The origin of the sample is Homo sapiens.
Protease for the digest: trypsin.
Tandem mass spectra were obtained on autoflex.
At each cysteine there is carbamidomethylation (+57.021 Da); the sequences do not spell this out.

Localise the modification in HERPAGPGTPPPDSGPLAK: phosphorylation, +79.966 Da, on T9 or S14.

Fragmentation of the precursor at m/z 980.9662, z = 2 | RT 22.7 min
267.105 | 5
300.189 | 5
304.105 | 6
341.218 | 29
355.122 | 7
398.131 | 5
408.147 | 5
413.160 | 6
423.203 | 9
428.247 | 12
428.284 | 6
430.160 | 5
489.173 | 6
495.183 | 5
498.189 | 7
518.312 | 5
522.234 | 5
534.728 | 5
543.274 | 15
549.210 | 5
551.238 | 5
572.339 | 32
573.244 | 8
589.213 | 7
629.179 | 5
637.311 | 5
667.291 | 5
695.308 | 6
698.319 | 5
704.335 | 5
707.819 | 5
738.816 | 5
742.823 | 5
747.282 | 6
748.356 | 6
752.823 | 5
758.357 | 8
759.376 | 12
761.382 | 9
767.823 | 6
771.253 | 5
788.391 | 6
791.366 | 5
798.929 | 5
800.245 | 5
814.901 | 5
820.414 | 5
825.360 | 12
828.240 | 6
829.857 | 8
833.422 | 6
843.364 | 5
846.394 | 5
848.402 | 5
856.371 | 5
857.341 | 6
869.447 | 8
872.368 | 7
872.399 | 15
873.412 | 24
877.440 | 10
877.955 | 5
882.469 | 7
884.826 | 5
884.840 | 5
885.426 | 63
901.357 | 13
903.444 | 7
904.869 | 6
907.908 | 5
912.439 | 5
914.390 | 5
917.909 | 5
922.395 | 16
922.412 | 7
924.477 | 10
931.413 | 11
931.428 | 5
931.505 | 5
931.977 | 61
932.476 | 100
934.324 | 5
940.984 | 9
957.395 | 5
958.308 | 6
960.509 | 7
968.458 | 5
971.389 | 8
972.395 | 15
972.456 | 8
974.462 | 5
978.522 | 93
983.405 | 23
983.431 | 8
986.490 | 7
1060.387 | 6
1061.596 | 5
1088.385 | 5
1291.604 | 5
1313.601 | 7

So it is T9: HERPAGPGT(+79.97)PPPDSGPLAK. Placement on T9 fits y6+ at 572.339, y10+ at 978.522 and b9+ at 983.405; placement on S14 does not.

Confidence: near certain
Ion assignments:
- prec-H3PO4++ isotope, 932.476
- y10+, 978.522
- b9-H3PO4+, 885.426
- prec-H3PO4++, 931.977
- y6+, 572.339
- b9+, 983.405
- b17++, 872.399
- b3+, 423.203
- prec-NH3++, 972.456
- y18-H2O++, 903.444
- y10-H2O+, 960.509
- y13+, 1313.601
- y4+, 428.284
- b13++, 695.308
- b13-H3PO4+, 1291.604
- y18++, 912.439
- y17-H3PO4++, 798.929
- b2+, 267.105
- b14++, 738.816
- b18++, 907.908